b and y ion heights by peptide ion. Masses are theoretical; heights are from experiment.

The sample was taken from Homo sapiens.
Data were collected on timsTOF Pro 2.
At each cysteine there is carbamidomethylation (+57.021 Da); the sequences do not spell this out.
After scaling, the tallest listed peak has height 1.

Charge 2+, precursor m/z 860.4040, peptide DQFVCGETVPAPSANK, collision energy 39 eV
244.0928, 0.326 <b2>
391.1612, 0.437 <b3>
419.2249, 0.263 <y4>
490.2296, 0.295 <b4>
516.2776, 0.368 <y5>
587.3148, 0.174 <y6>
684.3675, 1.000 <y7>
783.4359, 0.132 <y8>
836.3243, 0.058 <b7>
884.4836, 0.053 <y9>
937.3720, 0.058 <b8>
1013.5262, 0.053 <y10>
1036.4404, 0.168 <b9>
1070.5476, 0.211 <y11>
1230.5784, 0.105 <y12>

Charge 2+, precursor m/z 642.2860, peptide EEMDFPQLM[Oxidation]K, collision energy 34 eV
259.0925, 0.342 <b2>
294.1482, 0.219 <y2>
407.2323, 0.281 <y3>
505.1599, 0.377 <b4>
535.2908, 0.149 <y4>
632.3436, 1.000 <y5>
652.2283, 0.171 <b5>
749.2811, 0.096 <b6>
779.4120, 0.426 <y6>
894.4390, 0.228 <y7>
1025.4795, 0.180 <y8>

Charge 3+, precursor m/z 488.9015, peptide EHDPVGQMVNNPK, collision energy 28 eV
240.0979, 0.198 <b4^2>
244.1656, 0.250 <y2>
267.1088, 0.397 <b2>
286.1635, 0.185 <y5^2>
351.6838, 0.174 <y6^2>
358.2085, 0.245 <y3>
382.1357, 0.777 <b3>
382.1721, 0.071 <b7^2>
415.7131, 0.144 <y7^2>
472.2514, 1.000 <y4>
479.1885, 0.511 <b4>
497.2266, 0.076 <b9^2>
571.3198, 0.853 <y5>
578.2569, 0.579 <b5>
635.2784, 0.209 <b6>
668.3273, 0.090 <y12^2>
702.3604, 0.685 <y6>
763.3369, 0.155 <b7>
830.4189, 0.084 <y7>
887.4404, 0.163 <y8>
894.3774, 0.033 <b8>
986.5088, 0.076 <y9>

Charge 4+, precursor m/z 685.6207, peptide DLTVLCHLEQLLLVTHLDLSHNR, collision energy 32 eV
229.1183, 0.945 <b2>
330.1660, 0.436 <b3>
652.8571, 0.909 <y11^2>
709.3992, 0.418 <y12^2>
765.9412, 0.746 <y13^2>
829.9705, 0.982 <y14^2>
894.4918, 0.418 <y15^2>
951.0338, 0.873 <y16^2>
991.5068, 1.000 <y8>

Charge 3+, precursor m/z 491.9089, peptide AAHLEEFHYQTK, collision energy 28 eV
248.1605, 0.252 <y2>
280.1404, 0.514 <b3>
338.6743, 0.423 <y5^2>
376.2191, 0.396 <y3>
393.2245, 0.297 <b4>
412.2085, 0.522 <y6^2>
468.2221, 0.342 <b8^2>
476.7298, 0.459 <y7^2>
522.2671, 0.441 <b5>
539.2824, 0.729 <y4>
541.2511, 0.423 <y8^2>
549.7538, 1.000 <b9^2>
597.7931, 0.676 <y9^2>
613.7831, 0.378 <b10^2>
651.3097, 0.478 <b6>
664.3069, 0.441 <b11^2>
666.3226, 0.099 <y10^2>
676.3413, 0.225 <y5>
798.3781, 0.099 <b7>
823.4097, 0.378 <y6>
935.4370, 0.099 <b8>
1081.4949, 0.261 <y8>
1098.5004, 0.306 <b9>

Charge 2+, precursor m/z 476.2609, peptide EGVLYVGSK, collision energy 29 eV
234.1448, 0.151 <y2>
286.1397, 0.069 <b3>
291.1663, 0.595 <y3>
390.2347, 0.731 <y4>
399.2238, 0.022 <b4>
553.2980, 1.000 <y5>
666.3821, 0.553 <y6>
765.4505, 0.049 <y7>
822.4720, 0.118 <y8>

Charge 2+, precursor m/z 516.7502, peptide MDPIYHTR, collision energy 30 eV
247.0747, 0.317 <b2>
344.1275, 0.268 <b3>
413.2256, 0.361 <y3>
457.2115, 0.169 <b4>
576.2889, 1.000 <y4>
620.2748, 0.071 <b5>
689.3729, 0.754 <y5>
786.4257, 0.956 <y6>
901.4526, 0.164 <y7>

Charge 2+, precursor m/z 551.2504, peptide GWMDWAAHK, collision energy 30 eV
244.1080, 0.875 <b2>
284.1717, 0.308 <y2>
355.2088, 0.737 <y3>
375.1485, 0.142 <b3>
426.2459, 0.239 <y4>
490.1755, 0.324 <b4>
612.3253, 0.814 <y5>
727.3522, 0.696 <y6>
818.3290, 0.170 <b7>
858.3927, 1.000 <y7>
955.3879, 0.158 <b8>